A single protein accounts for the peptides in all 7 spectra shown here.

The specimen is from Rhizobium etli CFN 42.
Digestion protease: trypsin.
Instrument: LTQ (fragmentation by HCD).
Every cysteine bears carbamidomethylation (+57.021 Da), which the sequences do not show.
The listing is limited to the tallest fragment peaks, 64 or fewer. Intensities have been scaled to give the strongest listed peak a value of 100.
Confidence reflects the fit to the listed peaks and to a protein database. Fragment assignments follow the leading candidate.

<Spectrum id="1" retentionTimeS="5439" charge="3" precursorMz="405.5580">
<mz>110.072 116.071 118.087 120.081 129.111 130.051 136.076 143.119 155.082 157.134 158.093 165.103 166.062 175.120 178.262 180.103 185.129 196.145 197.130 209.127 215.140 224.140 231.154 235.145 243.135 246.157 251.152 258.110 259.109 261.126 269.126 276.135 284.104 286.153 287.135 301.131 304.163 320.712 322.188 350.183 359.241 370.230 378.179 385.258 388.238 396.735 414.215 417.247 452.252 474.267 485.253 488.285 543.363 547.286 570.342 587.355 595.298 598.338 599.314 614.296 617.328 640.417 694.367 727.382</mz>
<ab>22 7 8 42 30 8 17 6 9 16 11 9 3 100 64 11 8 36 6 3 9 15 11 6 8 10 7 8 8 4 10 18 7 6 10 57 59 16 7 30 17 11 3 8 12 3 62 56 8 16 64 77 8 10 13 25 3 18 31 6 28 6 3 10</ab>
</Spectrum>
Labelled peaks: 175.120 y1, 304.163 y2, 417.247 y3, 209.127 y3²⁺, 488.285 y4, 617.328 y5, 301.131 b2, 414.215 b3, 485.253 b4, 598.338 b5, 727.382 b6, 158.093 y1-NH3, 286.153 y2-H2O, 287.135 y2-NH3, 599.314 y5-H2O, 570.342 a5, 157.134 int(LA-CO), 185.129 int(LA), 215.140 int(IE-CO), 243.135 int(IE), 251.152 int(HL), 322.188 int(HLA), 110.072 H immonium, 136.076 Y immonium
Rank 1: YHLAIEAIER
Confidence in the match: 0.99

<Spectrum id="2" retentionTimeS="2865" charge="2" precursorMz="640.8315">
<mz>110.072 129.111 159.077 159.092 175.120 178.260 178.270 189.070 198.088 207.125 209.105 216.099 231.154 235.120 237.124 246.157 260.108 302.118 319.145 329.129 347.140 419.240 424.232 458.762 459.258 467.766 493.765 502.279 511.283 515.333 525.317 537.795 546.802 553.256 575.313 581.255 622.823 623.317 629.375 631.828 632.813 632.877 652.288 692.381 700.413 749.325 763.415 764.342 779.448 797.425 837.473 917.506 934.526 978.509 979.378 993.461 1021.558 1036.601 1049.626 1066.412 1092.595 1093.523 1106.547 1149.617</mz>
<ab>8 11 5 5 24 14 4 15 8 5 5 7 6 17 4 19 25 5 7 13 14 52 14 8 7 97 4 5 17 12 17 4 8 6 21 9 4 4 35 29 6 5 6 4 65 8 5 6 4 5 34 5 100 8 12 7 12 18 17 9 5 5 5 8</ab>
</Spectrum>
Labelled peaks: 175.120 y1, 515.333 y5, 629.375 y6, 700.413 y7, 837.473 y8, 419.240 y8²⁺, 934.526 y9, 467.766 y9²⁺, 1021.558 y10, 511.283 y10²⁺, 1092.595 y11, 546.802 y11²⁺, 1149.617 y12, 575.313 y12²⁺, 189.070 b2, 260.108 b3, 347.140 b4, 581.255 b6, 652.288 b7, 993.461 b11, 1106.547 b12, 917.506 y9-NH3, 459.258 y9-NH3²⁺, 502.279 y10-H2O²⁺, 537.795 y11-H2O²⁺, 329.129 b4-H2O, 319.145 a4, 553.256 a6, 631.828 parent-H2O²⁺, 159.077 int(AS), 198.088 int(GAS-H2O), 207.125 int(PH-CO), 209.105 int(HA), 216.099 int(GAS), 235.120 int(PH), 110.072 H immonium
Rank 1: MGASPHANGGLLR
Confidence in the match: 0.99

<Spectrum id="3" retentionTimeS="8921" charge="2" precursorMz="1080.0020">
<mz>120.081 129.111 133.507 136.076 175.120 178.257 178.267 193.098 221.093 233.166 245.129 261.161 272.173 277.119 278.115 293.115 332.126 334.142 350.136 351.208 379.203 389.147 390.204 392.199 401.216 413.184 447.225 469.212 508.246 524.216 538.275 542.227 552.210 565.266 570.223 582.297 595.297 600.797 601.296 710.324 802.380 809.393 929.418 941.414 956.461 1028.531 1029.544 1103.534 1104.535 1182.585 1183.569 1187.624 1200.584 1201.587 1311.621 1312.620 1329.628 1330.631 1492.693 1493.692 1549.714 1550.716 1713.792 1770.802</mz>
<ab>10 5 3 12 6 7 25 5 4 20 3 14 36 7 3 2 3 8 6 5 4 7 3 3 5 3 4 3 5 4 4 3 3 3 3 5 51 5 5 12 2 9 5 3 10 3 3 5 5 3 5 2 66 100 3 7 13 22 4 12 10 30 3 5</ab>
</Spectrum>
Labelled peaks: 175.120 y1, 272.173 y2, 401.216 y3, 538.275 y4, 595.297 y5, 710.324 y6, 809.393 y7, 956.461 y8, 1103.534 y9, 1200.584 y10, 600.797 y10²⁺, 1329.628 y11, 1492.693 y12, 1549.714 y13, 261.161 b2, 390.204 b3, 447.225 b4, 1182.585 y10-H2O, 1311.621 y11-H2O, 941.414 b8-H2O, 233.166 a2, 193.098 int(GY-CO), 221.093 int(GY), 245.129 int(PF), 277.119 int(FE), 278.115 int(GYG), 293.115 int(YE), 332.126 int(EGY-H2O), 334.142 int(FEG), 350.136 int(EGY), 392.199 int(PFF), 120.081 F immonium, 136.076 Y immonium, 601.296 y10²⁺ iso1, 1104.535 y9 iso1
Rank 1: LFEGYGYEPFFVDGHEPR
Confidence in the match: 0.99

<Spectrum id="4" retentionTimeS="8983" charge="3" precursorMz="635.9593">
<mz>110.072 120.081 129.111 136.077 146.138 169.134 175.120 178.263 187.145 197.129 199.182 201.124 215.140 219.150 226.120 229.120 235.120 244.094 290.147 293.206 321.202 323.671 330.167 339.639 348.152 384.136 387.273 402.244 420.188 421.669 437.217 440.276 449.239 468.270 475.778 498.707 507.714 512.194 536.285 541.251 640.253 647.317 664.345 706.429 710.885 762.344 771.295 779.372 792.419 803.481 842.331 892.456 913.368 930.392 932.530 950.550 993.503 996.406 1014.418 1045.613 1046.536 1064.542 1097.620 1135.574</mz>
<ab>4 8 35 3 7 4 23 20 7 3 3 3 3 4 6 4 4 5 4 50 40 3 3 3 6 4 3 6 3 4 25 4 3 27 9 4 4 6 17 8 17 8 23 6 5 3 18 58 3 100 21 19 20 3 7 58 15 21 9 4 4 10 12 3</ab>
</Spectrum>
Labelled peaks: 175.120 y1, 290.147 y2, 437.217 y3, 536.285 y4, 664.345 y5, 779.372 y6, 892.456 y7, 993.503 y8, 1064.542 y9, 1135.574 y10, 384.136 b3, 512.194 b4, 640.253 b5, 771.295 b6, 842.331 b7, 421.669 b7²⁺, 913.368 b8, 1014.418 b9, 507.714 b9²⁺, 420.188 y3-NH3, 647.317 y5-NH3, 323.671 y5-H2O²⁺, 762.344 y6-NH3, 1046.536 y9-H2O, 996.406 b9-H2O, 498.707 b9-H2O²⁺, 187.145 int(TL-CO), 197.129 int(TL-H2O), 201.124 int(LD-CO), 215.140 int(TL), 229.120 int(LD), 244.094 int(DQ), 330.167 int(TLD), 110.072 H immonium, 120.081 F immonium
Rank 1: DMHQQMAATLDQVFDR
Confidence in the match: 0.99

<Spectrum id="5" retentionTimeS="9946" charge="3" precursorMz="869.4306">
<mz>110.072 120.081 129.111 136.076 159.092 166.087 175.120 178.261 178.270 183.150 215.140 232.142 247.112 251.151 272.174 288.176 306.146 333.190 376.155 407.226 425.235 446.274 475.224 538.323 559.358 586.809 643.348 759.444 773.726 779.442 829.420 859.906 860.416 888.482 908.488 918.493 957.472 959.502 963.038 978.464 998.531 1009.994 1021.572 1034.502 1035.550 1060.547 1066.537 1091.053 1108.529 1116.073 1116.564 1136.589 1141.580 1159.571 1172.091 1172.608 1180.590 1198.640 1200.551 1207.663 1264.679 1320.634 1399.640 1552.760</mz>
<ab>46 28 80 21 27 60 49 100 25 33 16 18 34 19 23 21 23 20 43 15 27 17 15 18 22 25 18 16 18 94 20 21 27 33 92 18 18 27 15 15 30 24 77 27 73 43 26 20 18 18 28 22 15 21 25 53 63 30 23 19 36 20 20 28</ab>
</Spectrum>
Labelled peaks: 175.120 y1, 232.142 y2, 333.190 y3, 446.274 y4, 559.358 y5, 779.442 y7, 908.488 y8, 1021.572 y9, 1207.663 y10, 1264.679 y11, 1552.760 y13, 1009.994 y17²⁺, 1066.537 y18²⁺, 1116.073 y19²⁺, 1180.590 y20²⁺, 247.112 b2, 376.155 b3, 475.224 b4, 1399.640 b12, 957.472 y16-H2O²⁺, 1172.091 y20-NH3²⁺, 215.140 int(LT), 251.151 int(HL), 110.072 H immonium, 136.076 Y immonium, 159.092 W immonium
Rank 1: VM(+15.99)EVLSEHLCQGWLEGYLLTGR
Confidence in the match: 0.99

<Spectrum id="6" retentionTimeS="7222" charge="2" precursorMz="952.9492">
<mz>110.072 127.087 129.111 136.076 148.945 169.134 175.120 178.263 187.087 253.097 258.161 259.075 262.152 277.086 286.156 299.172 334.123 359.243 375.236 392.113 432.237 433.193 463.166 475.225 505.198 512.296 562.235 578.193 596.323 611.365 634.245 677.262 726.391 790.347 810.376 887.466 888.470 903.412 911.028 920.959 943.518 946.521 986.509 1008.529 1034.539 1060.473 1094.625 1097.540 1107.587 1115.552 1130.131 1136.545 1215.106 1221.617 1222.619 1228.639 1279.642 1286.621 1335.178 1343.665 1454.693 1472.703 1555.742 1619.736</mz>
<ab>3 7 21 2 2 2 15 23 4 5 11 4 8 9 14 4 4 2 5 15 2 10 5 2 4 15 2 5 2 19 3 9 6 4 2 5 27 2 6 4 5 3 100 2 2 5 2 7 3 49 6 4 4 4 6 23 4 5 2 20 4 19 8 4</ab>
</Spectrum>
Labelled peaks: 175.120 y1, 262.152 y2, 375.236 y3, 512.296 y4, 611.365 y5, 726.391 y6, 986.509 y8, 1115.552 y9, 1228.639 y10, 1343.665 y11, 1472.703 y12, 1619.736 y13, 810.376 y13²⁺, 903.412 y14²⁺, 286.156 b2, 433.193 b3, 562.235 b4, 677.262 b5, 790.347 b6, 1097.540 y9-H2O, 1454.693 y12-H2O, 1555.742 y13-CH4SO, 258.161 a2, 259.075 int(M(+15.99)E-H2O), 277.086 int(M(+15.99)E), 334.123 int(WM(+15.99)), 392.113 int(M(+15.99)ED), 463.166 int(WM(+15.99)E), 505.198 int(M(+15.99)EDI), 578.193 int(WM(+15.99)ED), 110.072 H immonium, 136.076 Y immonium
Rank 1: VWM(+15.99)EDIEPYDVHLSR
Confidence in the match: 0.99

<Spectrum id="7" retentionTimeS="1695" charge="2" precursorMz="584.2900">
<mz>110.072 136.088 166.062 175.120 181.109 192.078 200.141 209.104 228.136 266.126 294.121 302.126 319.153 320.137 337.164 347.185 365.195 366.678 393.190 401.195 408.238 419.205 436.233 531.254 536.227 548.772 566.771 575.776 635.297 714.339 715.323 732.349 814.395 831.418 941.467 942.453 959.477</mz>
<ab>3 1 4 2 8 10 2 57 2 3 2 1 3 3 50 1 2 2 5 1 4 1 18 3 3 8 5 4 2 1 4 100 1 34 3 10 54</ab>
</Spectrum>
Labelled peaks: 175.120 y1, 536.227 y4, 635.297 y5, 732.349 y6, 366.678 y6²⁺, 831.418 y7, 959.477 y8, 548.772 y9²⁺, 209.104 b2, 337.164 b3, 436.233 b4, 714.339 y6-H2O, 715.323 y6-NH3, 814.395 y7-NH3, 941.467 y8-H2O, 942.453 y8-NH3, 319.153 b3-H2O, 320.137 b3-NH3, 419.205 b4-NH3, 181.109 a2, 408.238 a4, 575.776 parent-NH3²⁺, 200.141 int(QV-CO), 228.136 int(QV), 266.126 int(HQ), 365.195 int(HQV), 110.072 H immonium
Rank 1: AHQVPVSNCR
Confidence in the match: 0.99

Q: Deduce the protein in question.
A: Probable phosphoketolase (RHE_CH03442, Q2K4N7).

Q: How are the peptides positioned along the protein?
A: LFEGYGYEPFFVDGHEPR (230-247), DMHQQMAATLDQVFDR (248-263), AHQVPVSNCR (311-320), MGASPHANGGLLR (363-375), VWMEDIEPYDVHLSR (444-458), VMEVLSEHLCQGWLEGYLLTGR (462-483), YHLAIEAIER (742-751).

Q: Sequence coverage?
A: Together they cover 104 out of 795 residues (13%).